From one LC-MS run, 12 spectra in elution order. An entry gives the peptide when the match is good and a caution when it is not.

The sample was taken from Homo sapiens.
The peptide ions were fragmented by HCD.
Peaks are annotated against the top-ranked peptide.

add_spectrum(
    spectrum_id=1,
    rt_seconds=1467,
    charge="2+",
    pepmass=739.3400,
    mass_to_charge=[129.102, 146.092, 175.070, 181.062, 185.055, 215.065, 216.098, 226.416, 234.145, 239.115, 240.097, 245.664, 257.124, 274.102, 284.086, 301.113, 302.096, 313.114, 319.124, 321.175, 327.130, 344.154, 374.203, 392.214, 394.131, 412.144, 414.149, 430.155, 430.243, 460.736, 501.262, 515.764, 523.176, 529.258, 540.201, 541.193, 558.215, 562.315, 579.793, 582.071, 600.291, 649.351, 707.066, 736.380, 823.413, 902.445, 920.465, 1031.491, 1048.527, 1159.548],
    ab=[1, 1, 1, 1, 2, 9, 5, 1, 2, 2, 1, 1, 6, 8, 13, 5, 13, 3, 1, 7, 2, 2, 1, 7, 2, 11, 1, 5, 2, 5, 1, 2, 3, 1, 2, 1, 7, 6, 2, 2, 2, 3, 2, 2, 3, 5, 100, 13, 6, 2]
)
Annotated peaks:
920.47,y10
284.09,b3-H2O
302.10,b3
1031.49,y11-NH3
412.14,b4-H2O
215.07,b2
274.10,a3
321.18,y3
558.22,b5
392.21,y4
257.12,QQ internal
1048.53,y11
562.32,y6
216.10,SQ internal
460.74,y10^2
430.16,b4
902.45,y10-H2O
649.35,y7
823.41,y9
515.76,y11-H2O^2
1159.55,y12-NH3
736.38,y8
540.20,b5-H2O
579.79,y12-H2O^2
344.15,SQQ internal
234.15,y2
541.19,b5-NH3
374.20,y4-H2O
529.26,PSSSGL internal
319.12,SSSG internal
129.10,y1-H2O
175.07,SS internal
Proposed peptide: [+42.0106]-GDSQQPSSSGLASSK
Estimated confidence: near certain
Modified residues: acetylation on the N-terminus
Calculated monoisotopic mass: 1476.6692 Da
Order not shown by the fragments: G1-D2, G10-L11, S14-K15

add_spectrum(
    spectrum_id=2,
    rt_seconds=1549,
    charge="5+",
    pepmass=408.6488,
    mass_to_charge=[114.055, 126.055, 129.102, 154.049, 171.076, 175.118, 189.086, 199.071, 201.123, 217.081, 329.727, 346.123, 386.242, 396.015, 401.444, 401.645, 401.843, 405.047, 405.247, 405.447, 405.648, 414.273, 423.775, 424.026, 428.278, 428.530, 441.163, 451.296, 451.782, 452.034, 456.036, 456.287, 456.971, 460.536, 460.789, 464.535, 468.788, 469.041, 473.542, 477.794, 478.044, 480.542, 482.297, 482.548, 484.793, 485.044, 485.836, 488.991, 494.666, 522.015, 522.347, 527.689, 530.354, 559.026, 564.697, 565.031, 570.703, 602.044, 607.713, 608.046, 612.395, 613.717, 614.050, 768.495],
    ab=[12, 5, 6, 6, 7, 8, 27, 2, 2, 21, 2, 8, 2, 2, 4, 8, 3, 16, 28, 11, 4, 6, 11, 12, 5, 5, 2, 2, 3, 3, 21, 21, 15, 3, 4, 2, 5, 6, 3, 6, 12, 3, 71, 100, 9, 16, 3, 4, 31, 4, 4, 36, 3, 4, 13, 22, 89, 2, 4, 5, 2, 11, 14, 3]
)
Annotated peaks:
570.70,y14^3
527.69,y13^3
494.67,y12^3
405.25,precursor-NH3^5
405.05,precursor-H2O^5
456.97,y11^3
614.05,y15^3 iso1
114.06,b1
405.45,precursor-NH3^5 iso1
613.72,y15^3
175.12,y1
346.12,SEE internal
414.27,y10^3
405.65,precursor-NH3^5 iso2
485.84,y8^2
530.35,y4
329.73,y5^2
441.16,b4-H2O
612.40,y10-NH3^2
Proposed peptide: [+42.0106]-ASEEVLKNRAIKKAKRR
Estimated confidence: near certain
Modified residues: acetylation on the N-terminus
Calculated monoisotopic mass: 2038.2123 Da
Order not shown by the fragments: N8-R9, A10-K12, A14-R16

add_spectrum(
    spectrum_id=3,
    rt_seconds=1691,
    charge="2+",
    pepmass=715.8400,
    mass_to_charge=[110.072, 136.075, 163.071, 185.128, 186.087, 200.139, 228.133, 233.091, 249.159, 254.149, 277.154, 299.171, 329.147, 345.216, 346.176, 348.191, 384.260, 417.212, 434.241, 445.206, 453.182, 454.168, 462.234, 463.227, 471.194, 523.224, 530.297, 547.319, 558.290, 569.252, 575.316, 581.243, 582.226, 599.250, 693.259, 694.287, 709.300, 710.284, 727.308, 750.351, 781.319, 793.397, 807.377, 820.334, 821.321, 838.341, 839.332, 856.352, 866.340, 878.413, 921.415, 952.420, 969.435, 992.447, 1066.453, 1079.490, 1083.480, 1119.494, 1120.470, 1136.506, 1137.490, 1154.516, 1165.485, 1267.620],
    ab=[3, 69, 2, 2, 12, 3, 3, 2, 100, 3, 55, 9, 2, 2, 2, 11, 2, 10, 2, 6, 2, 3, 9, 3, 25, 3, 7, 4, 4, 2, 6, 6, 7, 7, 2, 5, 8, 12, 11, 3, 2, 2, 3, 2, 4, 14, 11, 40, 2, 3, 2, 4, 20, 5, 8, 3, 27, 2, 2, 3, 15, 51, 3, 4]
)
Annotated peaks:
249.16,a2
136.08,imm(Y)
277.15,b2
1154.52,y11
856.35,y8
1083.48,y10
471.19,y5
969.44,y9
1137.49,y11-NH3
838.34,y8-H2O
186.09,AN internal
710.28,y7-NH3
839.33,y8-NH3
727.31,y7
348.19,b3
462.23,b4
299.17,LAN internal
709.30,y7-H2O
1066.45,y10-NH3
599.25,y6
582.23,y6-NH3
445.21,b4-NH3
581.24,y6-H2O
575.32,b5
547.32,a5
558.29,b5-NH3
200.14,NI-CO internal
523.22,EQQH internal
1136.51,y11-H2O
454.17,y5-NH3
228.13,NI internal
110.07,imm(H)
185.13,LA internal
453.18,y5-H2O
163.07,y2
434.24,a4
569.25,y11-NH3^2
Proposed peptide: YLANIEQQHGNSG
Estimated confidence: very likely
Modified residues: none
Calculated monoisotopic mass: 1429.6586 Da
Order not shown by the fragments: Y1-L2, H9-N11, S12-G13

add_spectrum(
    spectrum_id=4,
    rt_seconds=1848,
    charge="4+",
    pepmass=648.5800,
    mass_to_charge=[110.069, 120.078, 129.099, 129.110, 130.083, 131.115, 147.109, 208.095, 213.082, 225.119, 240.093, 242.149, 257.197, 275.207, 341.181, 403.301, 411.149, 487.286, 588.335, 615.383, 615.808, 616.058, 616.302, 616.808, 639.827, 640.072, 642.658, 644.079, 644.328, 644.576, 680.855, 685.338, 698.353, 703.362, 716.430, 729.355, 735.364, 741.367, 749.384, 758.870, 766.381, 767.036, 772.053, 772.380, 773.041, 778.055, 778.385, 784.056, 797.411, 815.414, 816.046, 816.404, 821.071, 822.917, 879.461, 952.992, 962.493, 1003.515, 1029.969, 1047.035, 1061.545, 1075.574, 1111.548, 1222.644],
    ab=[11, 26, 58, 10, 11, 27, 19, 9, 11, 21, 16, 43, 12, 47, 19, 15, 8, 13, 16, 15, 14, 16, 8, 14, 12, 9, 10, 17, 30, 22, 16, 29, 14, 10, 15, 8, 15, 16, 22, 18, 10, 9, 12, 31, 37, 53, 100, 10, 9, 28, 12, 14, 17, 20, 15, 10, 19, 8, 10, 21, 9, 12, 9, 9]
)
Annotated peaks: -
Proposed peptide: no confident match

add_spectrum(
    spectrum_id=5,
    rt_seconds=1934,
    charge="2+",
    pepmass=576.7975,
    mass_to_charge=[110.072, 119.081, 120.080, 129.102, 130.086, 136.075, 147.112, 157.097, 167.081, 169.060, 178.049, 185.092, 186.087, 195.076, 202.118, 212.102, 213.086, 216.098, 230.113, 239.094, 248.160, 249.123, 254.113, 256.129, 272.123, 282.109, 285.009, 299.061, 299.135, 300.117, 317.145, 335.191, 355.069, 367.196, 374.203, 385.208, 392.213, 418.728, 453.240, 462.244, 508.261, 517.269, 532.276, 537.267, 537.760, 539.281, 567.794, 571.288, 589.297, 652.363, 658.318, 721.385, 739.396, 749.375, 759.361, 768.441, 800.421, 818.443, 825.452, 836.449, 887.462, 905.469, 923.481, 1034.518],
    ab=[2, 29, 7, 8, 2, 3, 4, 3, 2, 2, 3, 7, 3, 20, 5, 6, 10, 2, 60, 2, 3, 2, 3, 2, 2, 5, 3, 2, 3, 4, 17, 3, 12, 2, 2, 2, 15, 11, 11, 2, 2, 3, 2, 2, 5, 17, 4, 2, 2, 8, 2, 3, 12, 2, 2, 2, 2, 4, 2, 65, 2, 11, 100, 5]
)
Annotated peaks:
923.48,y9
836.45,y8
230.11,b2
539.28,y5
317.15,b3
392.21,y4
739.40,y7
905.47,y9-H2O
453.24,y9-H2O^2
418.73,y8^2
213.09,b2-NH3
129.10,y1-H2O
652.36,y6
120.08,imm(F)
185.09,SP internal
212.10,b2-H2O
1034.52,y10-NH3
202.12,a2
818.44,y8-H2O
300.12,b3-NH3
567.79,precursor-H2O^2
147.11,y1
335.19,y3
254.11,SPS-H2O internal
517.27,y10-H2O^2
299.14,b3-H2O
157.10,SP-CO internal
248.16,y2
721.39,y7-H2O
589.30,PSLFGS internal
130.09,y1-NH3
272.12,SPS internal
462.24,y9^2
374.20,y4-H2O
385.21,SPSL internal
216.10,QS internal
167.08,SP-H2O internal
Proposed peptide: TQSPSLFGSTK
Estimated confidence: near certain
Modified residues: none
Calculated monoisotopic mass: 1151.5823 Da
Order not shown by the fragments: T1-Q2

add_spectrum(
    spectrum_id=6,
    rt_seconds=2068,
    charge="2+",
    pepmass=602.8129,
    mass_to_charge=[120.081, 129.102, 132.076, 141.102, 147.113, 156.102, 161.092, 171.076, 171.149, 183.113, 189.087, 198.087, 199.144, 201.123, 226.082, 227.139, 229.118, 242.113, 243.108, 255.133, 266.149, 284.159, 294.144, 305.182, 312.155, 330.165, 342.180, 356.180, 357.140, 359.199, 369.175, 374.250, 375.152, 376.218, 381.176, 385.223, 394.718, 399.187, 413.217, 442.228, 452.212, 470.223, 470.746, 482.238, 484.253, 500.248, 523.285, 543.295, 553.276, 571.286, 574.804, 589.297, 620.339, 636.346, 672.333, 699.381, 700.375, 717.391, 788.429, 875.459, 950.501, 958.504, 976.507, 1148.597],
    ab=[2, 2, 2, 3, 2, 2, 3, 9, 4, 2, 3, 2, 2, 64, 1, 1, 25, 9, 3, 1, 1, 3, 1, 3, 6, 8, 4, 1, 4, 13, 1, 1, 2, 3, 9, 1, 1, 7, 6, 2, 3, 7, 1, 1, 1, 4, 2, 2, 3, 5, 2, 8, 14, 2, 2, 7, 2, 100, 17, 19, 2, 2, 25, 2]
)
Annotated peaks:
717.39,y7
201.12,a2
976.51,y10
229.12,b2
875.46,y9
788.43,y8
620.34,y6
359.20,y7^2
171.08,TS-H2O internal
330.17,b3
399.19,b4-H2O
470.22,b5-H2O
699.38,y7-H2O
413.22,APPF internal
312.16,b3-H2O
571.29,PPFASA internal
500.25,PPFAS internal
342.18,PPF internal
376.22,y4
305.18,y3
189.09,TS internal
161.09,TS-CO internal
523.29,y5
129.10,y1-H2O
120.08,imm(F)
958.50,y10-H2O
147.11,y1
394.72,y8^2
266.15,APP internal
Proposed peptide: N[+0.9840]ITSAPPFASAK
Estimated confidence: near certain
Modified residues: deamidation on N1
Calculated monoisotopic mass: 1203.6136 Da
Order not shown by the fragments: N1-I2, S10-A11

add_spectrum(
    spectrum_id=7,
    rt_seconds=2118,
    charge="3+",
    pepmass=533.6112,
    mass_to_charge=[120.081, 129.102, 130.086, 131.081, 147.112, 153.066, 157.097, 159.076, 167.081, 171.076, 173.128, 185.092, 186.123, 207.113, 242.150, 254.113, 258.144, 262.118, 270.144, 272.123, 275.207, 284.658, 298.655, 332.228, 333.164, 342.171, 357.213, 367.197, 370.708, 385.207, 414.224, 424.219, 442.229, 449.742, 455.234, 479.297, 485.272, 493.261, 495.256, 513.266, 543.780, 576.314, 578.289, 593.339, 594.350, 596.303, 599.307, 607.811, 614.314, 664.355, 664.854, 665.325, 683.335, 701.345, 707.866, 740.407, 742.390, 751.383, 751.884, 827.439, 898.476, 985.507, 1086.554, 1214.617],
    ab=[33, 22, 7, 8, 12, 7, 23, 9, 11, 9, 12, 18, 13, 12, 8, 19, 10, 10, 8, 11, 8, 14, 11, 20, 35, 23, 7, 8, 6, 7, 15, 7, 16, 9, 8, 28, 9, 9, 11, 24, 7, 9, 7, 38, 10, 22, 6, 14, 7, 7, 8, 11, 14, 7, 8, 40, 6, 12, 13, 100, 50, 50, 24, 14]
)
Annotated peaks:
827.44,y7
898.48,y8
985.51,y9
740.41,y6
593.34,y5
120.08,imm(F)
479.30,y4
513.27,b6
1086.55,y10
157.10,a2
129.10,y1-H2O
596.30,b7-H2O
332.23,y3
254.11,b3-H2O
185.09,b2
442.23,b5
414.22,y7^2
683.34,b8-H2O
1214.62,y12
607.81,y12^2
751.88,y15^2 iso1
186.12,GK internal
147.11,y1
751.38,y15^2
272.12,b3
167.08,b2-H2O
495.26,b6-H2O
262.12,FN internal
258.14,SLG internal
449.74,y8^2
485.27,a6
493.26,y9^2
576.31,y5-NH3
159.08,SA internal
367.20,b4-H2O
707.87,y14^2
131.08,SA-CO internal
275.21,y2
242.15,LGA internal
664.85,y13^2 iso1
130.09,y1-NH3
385.21,b4
357.21,a4
664.36,y13^2
614.31,b7
424.22,b5-H2O
543.78,y10^2
701.35,b8
370.71,y6^2
Proposed peptide: PSSLGATSASFNFGKK
Estimated confidence: near certain
Modified residues: none
Calculated monoisotopic mass: 1597.8100 Da
Order not shown by the fragments: none

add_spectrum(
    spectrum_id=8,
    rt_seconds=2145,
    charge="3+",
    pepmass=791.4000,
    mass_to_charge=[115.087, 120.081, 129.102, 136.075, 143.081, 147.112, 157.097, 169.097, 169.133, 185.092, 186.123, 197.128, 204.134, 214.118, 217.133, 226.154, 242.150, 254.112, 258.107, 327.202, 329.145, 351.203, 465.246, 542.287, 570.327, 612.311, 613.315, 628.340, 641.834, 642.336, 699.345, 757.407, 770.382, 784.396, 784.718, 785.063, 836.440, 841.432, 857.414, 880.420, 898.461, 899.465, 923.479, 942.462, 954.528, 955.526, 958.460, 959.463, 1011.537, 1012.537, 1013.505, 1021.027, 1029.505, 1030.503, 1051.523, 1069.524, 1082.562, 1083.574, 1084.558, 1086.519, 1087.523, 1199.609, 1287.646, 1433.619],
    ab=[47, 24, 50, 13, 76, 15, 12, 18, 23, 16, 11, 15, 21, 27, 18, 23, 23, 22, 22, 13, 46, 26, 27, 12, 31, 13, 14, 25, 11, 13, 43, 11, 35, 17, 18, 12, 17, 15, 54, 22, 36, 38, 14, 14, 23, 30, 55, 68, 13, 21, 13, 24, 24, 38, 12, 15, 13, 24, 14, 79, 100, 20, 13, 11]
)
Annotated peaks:
1087.52,y11 iso1
1086.52,y11
143.08,b1
958.46,y9
857.41,y8
129.10,y1-H2O
115.09,a1
699.35,y6
770.38,y7
214.12,b2
465.25,y4
351.20,y3
120.08,imm(F)
1029.51,y10
242.15,LGA internal
204.13,y2
1199.61,y12
147.11,y1
612.31,y5
186.12,a2
Proposed peptide: [+43.0058]-VASEKKTDPSSLGATSASFNFGK
Estimated confidence: very likely
Modified residues: carbamylation on the N-terminus
Calculated monoisotopic mass: 2371.1656 Da
Order not shown by the fragments: S3-S11

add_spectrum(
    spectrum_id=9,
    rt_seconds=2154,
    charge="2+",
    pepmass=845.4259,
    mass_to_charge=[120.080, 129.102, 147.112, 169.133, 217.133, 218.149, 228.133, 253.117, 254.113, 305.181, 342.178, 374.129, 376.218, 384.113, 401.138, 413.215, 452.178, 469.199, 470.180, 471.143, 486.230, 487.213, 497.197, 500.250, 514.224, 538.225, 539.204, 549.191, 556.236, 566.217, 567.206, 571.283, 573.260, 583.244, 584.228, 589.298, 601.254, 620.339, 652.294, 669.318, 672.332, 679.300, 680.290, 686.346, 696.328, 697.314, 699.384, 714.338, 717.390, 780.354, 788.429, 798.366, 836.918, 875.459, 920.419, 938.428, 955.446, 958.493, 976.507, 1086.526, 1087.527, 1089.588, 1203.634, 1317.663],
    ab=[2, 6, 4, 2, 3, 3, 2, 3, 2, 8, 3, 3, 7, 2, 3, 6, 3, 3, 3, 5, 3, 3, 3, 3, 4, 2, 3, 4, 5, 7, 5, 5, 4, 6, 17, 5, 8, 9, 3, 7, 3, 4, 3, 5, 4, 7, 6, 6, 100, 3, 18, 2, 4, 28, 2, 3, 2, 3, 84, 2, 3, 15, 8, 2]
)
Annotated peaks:
717.39,y7
976.51,y10
875.46,y9
788.43,y8
584.23,b6-NH3
1089.59,y11
620.34,y6
305.18,y3
601.25,b6
1203.63,y12
376.22,y4
697.31,b7-NH3
129.10,y1-H2O
714.34,b7
583.24,b6-H2O
413.22,APPF internal
699.38,y7-H2O
571.28,PPFASA internal
686.35,a7
147.11,y1
573.26,a6
696.33,b7-H2O
401.14,N[+0.9840]GNN internal
958.49,y10-H2O
500.25,PPFAS internal
342.18,NNI internal
469.20,b5-H2O
218.15,y2
487.21,b5
374.13,SN[+0.9840]GN internal
798.37,b8-NH3
955.45,b10-H2O
120.08,imm(F)
228.13,NI internal
Proposed peptide: LSN[+0.9840]GNNITSAPPFASAK
Estimated confidence: near certain
Modified residues: deamidation on N3
Calculated monoisotopic mass: 1688.8370 Da
Order not shown by the fragments: L1-N5, P12-F13

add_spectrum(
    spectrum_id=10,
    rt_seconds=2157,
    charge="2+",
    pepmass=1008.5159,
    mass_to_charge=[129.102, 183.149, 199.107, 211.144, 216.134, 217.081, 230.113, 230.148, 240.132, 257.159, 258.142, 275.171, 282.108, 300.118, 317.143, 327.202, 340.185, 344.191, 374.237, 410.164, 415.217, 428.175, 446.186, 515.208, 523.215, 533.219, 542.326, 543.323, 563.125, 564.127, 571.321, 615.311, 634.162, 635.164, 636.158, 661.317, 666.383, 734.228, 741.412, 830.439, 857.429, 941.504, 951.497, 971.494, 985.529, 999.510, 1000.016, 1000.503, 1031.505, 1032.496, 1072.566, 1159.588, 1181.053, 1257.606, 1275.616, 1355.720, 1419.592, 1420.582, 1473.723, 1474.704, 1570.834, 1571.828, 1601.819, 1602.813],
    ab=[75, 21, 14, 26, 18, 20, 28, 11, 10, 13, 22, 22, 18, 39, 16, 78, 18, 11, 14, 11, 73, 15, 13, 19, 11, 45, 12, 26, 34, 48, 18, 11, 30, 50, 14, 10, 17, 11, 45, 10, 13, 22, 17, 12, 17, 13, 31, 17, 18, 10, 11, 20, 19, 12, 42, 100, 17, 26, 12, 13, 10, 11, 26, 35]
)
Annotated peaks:
1355.72,y13
327.20,PTK internal
415.22,y4
533.22,b5
741.41,y7
1275.62,b12
300.12,b3-H2O
1602.81,b15 iso1
1000.02,precursor-NH3^2
230.11,TQ internal
1601.82,b15
211.14,PL internal
543.32,y5
183.15,PL-CO internal
1159.59,y11
217.08,b2
515.21,b5-H2O
216.13,SK internal
1031.51,b10
340.19,PLE internal
571.32,PFPTK internal
666.38,PTKPLE internal
985.53,y9
317.14,TQS internal
428.18,b4-H2O
199.11,PT internal
446.19,b4
857.43,b8
999.51,precursor-H2O^2
1257.61,b12-H2O
1473.72,b14
615.31,PVSSPF internal
230.15,TK internal
344.19,QSK internal
1571.83,y15 iso1
1072.57,y10
1570.83,y15
661.32,b6
Proposed peptide: DTTQSKPVSSPFPTKPLEG
Estimated confidence: near certain
Modified residues: none
Calculated monoisotopic mass: 2015.0211 Da
Order not shown by the fragments: D1-T2, T3-Q4, P7-V8, P11-F12, P13-T14, P16-G19

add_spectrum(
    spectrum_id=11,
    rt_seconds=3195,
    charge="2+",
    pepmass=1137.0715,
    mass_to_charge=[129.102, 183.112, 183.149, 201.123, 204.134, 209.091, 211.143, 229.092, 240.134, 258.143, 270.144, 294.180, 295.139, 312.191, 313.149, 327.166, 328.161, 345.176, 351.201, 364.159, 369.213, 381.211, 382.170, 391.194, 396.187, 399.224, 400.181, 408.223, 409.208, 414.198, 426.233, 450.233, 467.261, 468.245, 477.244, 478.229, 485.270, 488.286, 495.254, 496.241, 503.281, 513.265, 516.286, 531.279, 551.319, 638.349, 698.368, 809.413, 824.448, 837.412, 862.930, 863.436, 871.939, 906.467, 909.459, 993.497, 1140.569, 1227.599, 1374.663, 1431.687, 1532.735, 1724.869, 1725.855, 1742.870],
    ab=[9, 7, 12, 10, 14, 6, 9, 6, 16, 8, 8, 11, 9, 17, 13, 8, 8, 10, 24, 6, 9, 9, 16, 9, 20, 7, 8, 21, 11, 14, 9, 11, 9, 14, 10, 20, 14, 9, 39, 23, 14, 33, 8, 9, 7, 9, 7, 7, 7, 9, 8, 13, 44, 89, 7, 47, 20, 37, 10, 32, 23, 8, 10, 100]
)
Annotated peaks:
1742.87,y17
906.47,y9
993.50,y10
871.94,y17^2
1227.60,y12
513.27,b6-H2O
1431.69,y14
351.20,y3
1532.74,y15
1140.57,y11
312.19,PLT internal
240.13,b3-H2O
503.28,a6
414.20,b5-H2O
204.13,y2
863.44,y17-H2O^2 iso1
183.15,PL-CO internal
294.18,PLT-H2O internal
1374.66,y13
345.18,b4
1725.86,y17-NH3
201.12,SL internal
211.14,PL internal
531.28,b6
129.10,y1-H2O
369.21,PLTG internal
638.35,y6
327.17,b4-H2O
258.14,b3
862.93,y17-H2O^2
1724.87,y17-H2O
809.41,y8
183.11,SL-H2O internal
551.32,y5
824.45,b9-H2O
Proposed peptide: GSLSSVPLTGFSFSPGNSSLFGK
Estimated confidence: near certain
Modified residues: none
Calculated monoisotopic mass: 2272.1376 Da
Order not shown by the fragments: G1-L3, S5-V6, P7-L8, G16-N17, S19-L20, G22-K23

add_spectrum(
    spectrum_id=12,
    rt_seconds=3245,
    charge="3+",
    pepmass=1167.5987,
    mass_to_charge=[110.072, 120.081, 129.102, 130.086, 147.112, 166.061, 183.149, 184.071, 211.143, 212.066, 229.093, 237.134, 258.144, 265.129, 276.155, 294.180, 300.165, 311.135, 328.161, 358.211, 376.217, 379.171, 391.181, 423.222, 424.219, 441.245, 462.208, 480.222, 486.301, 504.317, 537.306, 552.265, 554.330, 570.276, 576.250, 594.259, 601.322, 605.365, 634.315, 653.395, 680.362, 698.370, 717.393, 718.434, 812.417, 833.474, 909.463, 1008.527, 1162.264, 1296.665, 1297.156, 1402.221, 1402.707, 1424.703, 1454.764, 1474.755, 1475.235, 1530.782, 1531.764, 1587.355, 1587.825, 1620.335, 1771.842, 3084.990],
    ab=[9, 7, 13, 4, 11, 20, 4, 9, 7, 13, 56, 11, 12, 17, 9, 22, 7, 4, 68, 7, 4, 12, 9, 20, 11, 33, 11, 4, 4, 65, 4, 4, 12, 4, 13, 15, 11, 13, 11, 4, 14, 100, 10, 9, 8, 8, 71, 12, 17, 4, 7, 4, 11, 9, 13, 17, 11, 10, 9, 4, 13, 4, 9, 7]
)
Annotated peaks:
698.37,y6
909.46,y8
328.16,NNV internal
441.25,NNVL internal
423.22,PPID internal
680.36,y6-H2O
129.10,y1-H2O
258.14,y2-H2O
1008.53,y9
601.32,y5
147.11,y1
634.32,y11^2
1530.78,y27^2
391.18,y3
276.16,y2
1424.70,y25-H2O^2
812.42,y7
300.17,GKN internal
1297.16,b23^2 iso1
130.09,y1-NH3
552.27,PPIDE internal
1296.67,b23^2
1402.22,b25^2
Proposed peptide: N[+0.9840]VLIPPNMPC[+57.0215]TRTGKNNVLIVC[+57.0215]VPNPPIDEK
Estimated confidence: toss-up
Also possible: NVLIPPN[+0.9840]MPC[+57.0215]TRTGKNNVLIVC[+57.0215]VPNPPIDEK [long shot]; NVLIPPNMPC[+57.0215]TRTGKNN[+0.9840]VLIVC[+57.0215]VPNPPIDEK [long shot]; NVLIPPNMPC[+57.0215]TRTGKN[+0.9840]NVLIVC[+57.0215]VPNPPIDEK [long shot]
Localization is not certain.